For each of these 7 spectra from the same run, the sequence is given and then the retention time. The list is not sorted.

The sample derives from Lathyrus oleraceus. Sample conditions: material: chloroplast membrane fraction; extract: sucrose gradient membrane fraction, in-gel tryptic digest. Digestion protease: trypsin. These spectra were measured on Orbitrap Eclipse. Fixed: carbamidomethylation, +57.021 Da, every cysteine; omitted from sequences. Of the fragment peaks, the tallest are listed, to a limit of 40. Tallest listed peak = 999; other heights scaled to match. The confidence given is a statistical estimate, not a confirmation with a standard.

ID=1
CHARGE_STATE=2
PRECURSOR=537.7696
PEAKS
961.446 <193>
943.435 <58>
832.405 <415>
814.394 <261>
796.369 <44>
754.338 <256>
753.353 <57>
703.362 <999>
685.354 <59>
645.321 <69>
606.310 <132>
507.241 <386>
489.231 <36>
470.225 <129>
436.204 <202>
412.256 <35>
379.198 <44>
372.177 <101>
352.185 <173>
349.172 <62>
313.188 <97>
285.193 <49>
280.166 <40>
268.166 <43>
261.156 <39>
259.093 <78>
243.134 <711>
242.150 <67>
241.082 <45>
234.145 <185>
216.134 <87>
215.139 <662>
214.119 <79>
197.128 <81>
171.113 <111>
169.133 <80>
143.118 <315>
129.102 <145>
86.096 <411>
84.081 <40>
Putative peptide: IEEPVASDSK
Confidence in the match: 0.99
Fragment matches: 234.145 y2, 349.172 y3, 436.204 y4, 507.241 y5, 606.310 y6, 703.362 y7, 352.185 y7²⁺, 832.405 y8, 961.446 y9, 243.134 b2, 372.177 b3, 129.102 y1-H2O, 216.134 y2-H2O, 489.231 y5-H2O, 685.354 y7-H2O, 814.394 y8-H2O, 943.435 y9-H2O, 215.139 a2, 143.118 internal VA-CO, 169.133 internal PV-CO, 171.113 internal VA, 197.128 internal PV, 241.082 internal EE-H2O, 259.093 internal EE, 268.166 internal PVA, 470.225 internal PVASD, 84.081 imm. K-NH3, 86.096 imm. L/I
tR = 17.9 min

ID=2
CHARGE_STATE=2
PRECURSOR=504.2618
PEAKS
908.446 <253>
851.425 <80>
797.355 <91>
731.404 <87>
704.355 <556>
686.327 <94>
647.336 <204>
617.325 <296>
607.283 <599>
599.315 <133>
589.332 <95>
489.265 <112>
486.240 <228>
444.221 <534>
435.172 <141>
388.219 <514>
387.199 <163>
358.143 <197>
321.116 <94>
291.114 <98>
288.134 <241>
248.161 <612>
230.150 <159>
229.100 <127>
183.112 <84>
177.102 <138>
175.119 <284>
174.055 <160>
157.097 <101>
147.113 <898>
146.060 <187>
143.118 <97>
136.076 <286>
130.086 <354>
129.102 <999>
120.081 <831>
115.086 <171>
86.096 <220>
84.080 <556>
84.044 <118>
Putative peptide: VGFGSATPGSK
Confidence in the match: 0.99
Fragment matches: 147.113 y1, 388.219 y4, 489.265 y5, 647.336 y7, 704.355 y8, 851.425 y9, 908.446 y10, 157.097 b2, 130.086 y1-NH3, 129.102 a2, 84.080 imm. K-NH3, 120.081 imm. F
tR = 24.2 min

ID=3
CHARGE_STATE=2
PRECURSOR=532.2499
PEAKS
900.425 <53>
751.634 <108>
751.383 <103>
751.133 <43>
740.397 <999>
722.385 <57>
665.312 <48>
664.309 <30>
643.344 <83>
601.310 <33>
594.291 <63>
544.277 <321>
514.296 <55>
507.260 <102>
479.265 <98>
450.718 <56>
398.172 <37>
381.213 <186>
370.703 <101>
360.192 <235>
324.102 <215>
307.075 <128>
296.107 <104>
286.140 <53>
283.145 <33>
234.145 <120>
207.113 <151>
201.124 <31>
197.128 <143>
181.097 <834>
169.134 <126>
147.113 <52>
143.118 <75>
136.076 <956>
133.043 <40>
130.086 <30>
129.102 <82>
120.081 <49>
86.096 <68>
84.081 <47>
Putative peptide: YCPVYFSK
Confidence in the match: 0.99
Fragment matches: 147.113 y1, 234.145 y2, 381.213 y3, 544.277 y4, 643.344 y5, 740.397 y6, 370.703 y6²⁺, 900.425 y7, 450.718 y7²⁺, 324.102 b2, 129.102 y1-H2O, 130.086 y1-NH3, 722.385 y6-H2O, 296.107 a2, 169.134 internal PV-CO, 197.128 internal PV, 360.192 internal PVY, 398.172 internal YFS, 507.260 internal PVYF, 594.291 internal PVYFS, 84.081 imm. K-NH3, 120.081 imm. F, 133.043 imm. C(cam), 136.076 imm. Y
tR = 44.5 min

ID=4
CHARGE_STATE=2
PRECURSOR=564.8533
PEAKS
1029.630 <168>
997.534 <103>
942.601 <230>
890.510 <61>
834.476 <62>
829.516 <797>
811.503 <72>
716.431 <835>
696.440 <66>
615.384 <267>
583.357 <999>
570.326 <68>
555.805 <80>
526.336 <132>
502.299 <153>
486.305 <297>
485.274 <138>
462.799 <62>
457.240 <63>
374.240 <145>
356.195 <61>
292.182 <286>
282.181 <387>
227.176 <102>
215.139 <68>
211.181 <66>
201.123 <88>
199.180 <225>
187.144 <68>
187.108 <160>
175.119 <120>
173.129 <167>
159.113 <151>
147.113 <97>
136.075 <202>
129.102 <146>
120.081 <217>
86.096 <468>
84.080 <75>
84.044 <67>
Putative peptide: VSILTLQNLK
Confidence in the match: 0.99
Fragment matches: 147.113 y1, 374.240 y3, 502.299 y4, 615.384 y5, 716.431 y6, 829.516 y7, 942.601 y8, 1029.630 y9, 187.108 b2, 129.102 y1-H2O, 485.274 y4-NH3, 811.503 y7-H2O, 462.799 y8-H2O²⁺, 282.181 b3-H2O, 159.113 a2, 173.129 internal SI-CO, 187.144 internal LT-CO, 199.180 internal IL-CO, 201.123 internal SI, 215.139 internal LT, 227.176 internal IL, 356.195 internal LQN, 457.240 internal TLQN, 84.044 imm. Q-NH3, 84.080 imm. K-NH3, 86.096 imm. L/I
tR = 76.2 min

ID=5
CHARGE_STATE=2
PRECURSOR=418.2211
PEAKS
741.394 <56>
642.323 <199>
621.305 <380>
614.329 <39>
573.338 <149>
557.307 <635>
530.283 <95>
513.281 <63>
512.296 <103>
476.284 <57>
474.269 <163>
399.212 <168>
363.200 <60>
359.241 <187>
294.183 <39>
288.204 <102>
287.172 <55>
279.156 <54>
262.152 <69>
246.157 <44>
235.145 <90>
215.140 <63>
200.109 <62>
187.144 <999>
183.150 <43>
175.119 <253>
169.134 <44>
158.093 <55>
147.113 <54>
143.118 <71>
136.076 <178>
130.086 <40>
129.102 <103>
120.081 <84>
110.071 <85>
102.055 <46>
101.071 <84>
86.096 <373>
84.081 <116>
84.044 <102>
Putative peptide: TIM(ox)DLAR
Confidence in the match: 0.99
Fragment matches: 175.119 y1, 246.157 y2, 359.241 y3, 474.269 y4, 621.305 y5, 215.140 b2, 158.093 y1-NH3, 557.307 y5-CH4SO, 187.144 a2, 86.096 imm. L/I
tR = 23.9 min

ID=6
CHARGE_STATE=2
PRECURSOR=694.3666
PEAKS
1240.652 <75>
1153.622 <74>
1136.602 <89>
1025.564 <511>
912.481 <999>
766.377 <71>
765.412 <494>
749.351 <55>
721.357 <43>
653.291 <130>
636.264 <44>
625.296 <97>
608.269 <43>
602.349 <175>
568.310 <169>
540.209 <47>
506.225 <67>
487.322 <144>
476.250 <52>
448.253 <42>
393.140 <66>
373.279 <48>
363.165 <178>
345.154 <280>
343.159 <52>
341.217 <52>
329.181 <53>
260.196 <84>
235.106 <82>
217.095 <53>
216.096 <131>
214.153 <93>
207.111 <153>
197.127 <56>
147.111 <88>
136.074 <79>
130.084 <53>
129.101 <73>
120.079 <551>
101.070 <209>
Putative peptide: FSQIFYDNLLK
Confidence in the match: 0.99
Fragment matches: 147.111 y1, 260.196 y2, 373.279 y3, 487.322 y4, 602.349 y5, 765.412 y6, 912.481 y7, 1025.564 y8, 1153.622 y9, 1240.652 y10, 235.106 b2, 363.165 b3, 476.250 b4, 129.101 y1-H2O, 130.084 y1-NH3, 1136.602 y9-NH3, 568.310 y9-H2O²⁺, 217.095 b2-H2O, 345.154 b3-H2O, 207.111 a2, 448.253 a4, 216.096 internal SQ, 329.181 internal SQI, 341.217 internal NLL, 343.159 internal DNL, 393.140 internal YDN, 506.225 internal YDNL, 540.209 internal FYDN, 101.070 imm. Q, 120.079 imm. F, 136.074 imm. Y
tR = 87.0 min

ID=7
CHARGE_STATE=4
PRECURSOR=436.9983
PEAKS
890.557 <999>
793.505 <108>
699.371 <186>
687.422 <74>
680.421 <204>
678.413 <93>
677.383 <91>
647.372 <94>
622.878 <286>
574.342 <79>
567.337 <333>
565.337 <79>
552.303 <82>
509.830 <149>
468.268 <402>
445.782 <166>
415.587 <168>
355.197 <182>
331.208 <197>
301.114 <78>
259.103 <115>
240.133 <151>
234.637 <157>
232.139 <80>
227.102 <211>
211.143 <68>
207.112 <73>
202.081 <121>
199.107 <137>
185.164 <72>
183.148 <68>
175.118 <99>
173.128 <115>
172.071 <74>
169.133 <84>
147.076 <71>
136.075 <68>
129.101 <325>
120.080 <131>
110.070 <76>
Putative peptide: LSNGEPEKPLIVHVGR
Confidence in the match: 0.99
Fragment matches: 175.118 y1, 232.139 y2, 331.208 y3, 468.268 y4, 234.637 y4²⁺, 567.337 y5, 680.421 y6, 793.505 y7, 890.557 y8, 445.782 y8²⁺, 509.830 y9²⁺, 622.878 y11²⁺, 415.587 y11³⁺, 699.371 b13-NH3²⁺, 173.128 a2, 172.071 internal NG, 183.148 internal PL-CO, 199.107 internal EP-CO, 202.081 internal SN, 211.143 internal PL, 227.102 internal EP, 259.103 internal SNG, 301.114 internal NGE, 355.197 internal PEK, 565.337 internal PEKPL, 678.413 internal PEKPLI, 110.070 imm. H
tR = 39.5 min